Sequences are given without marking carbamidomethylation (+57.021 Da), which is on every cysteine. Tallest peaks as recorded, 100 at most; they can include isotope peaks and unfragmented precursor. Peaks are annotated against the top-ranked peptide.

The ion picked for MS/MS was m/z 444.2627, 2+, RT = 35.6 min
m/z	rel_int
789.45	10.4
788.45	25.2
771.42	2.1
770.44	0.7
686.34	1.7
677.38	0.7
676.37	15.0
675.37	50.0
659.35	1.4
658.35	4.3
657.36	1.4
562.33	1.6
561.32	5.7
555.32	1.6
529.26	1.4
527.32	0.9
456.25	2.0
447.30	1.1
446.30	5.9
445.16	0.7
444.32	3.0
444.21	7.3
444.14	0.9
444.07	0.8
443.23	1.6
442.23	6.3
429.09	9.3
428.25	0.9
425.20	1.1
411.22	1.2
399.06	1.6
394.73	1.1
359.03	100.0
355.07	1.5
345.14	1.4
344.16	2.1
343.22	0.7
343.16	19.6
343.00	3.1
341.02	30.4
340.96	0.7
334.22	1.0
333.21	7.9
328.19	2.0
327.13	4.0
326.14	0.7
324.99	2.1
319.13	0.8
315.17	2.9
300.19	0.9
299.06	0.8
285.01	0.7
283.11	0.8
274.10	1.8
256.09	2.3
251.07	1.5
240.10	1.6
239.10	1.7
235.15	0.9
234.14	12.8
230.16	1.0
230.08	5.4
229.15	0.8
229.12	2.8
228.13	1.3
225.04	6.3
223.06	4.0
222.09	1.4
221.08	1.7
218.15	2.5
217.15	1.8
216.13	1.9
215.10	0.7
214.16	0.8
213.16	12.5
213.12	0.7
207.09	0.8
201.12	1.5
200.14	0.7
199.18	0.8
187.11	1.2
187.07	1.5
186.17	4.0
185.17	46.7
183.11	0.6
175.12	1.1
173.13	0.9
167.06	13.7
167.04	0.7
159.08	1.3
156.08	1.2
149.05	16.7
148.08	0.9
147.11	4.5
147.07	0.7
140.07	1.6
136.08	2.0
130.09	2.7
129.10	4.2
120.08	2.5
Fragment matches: 147.11 y1 +K; 234.14 y2 +S; 333.21 y3 +V; 446.30 y4 +L; 561.32 y5 +D; 675.37 y6 +N; 788.45 y7 +L; 394.73 y7++; 213.16 b2 +VL; 442.23 b4 +ND; 555.32 b5 +L; 129.10 y1-H2O; 130.09 y1-NH3; 216.13 y2-H2O; 657.36 y6-H2O; 658.35 y6-NH3; 770.44 y7-H2O; 771.42 y7-NH3; 425.20 b4-NH3; 185.17 a2; 527.32 a5; 187.11 int. VS; 200.14 int. LN-CO; 201.12 int. DL-CO; 228.13 int. LN; 229.12 int. DL; 230.08 int. ND; 328.19 int. DLV; 343.16 int. LND; 456.25 int. LNDL; 186.17 a2 isotope; 214.16 b2 isotope; 235.15 y2 isotope; 334.22 y3 isotope; 344.16 int. LND isotope; 443.23 b4 isotope; 447.30 y4 isotope; 562.33 y5 isotope; 659.35 y6-NH3 isotope; 676.37 y6 isotope; 677.38 y6 2nd isotope; 789.45 y7 isotope
Ranking: {"VLNDLVSK": "99%"}
Chemical formula: C39H70N10O13 | Theoretical neutral mass: 886.5124 Da | Explained intensity: 52% | Measured neutral mass: 886.511 Da

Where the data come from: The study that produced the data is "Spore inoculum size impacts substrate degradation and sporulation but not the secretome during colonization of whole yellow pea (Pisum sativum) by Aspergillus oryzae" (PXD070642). The study covers Lathyrus oleraceus and Aspergillus oryzae RIB40. Protein digestion was performed with trypsin. Data were collected on Orbitrap Exploris 480.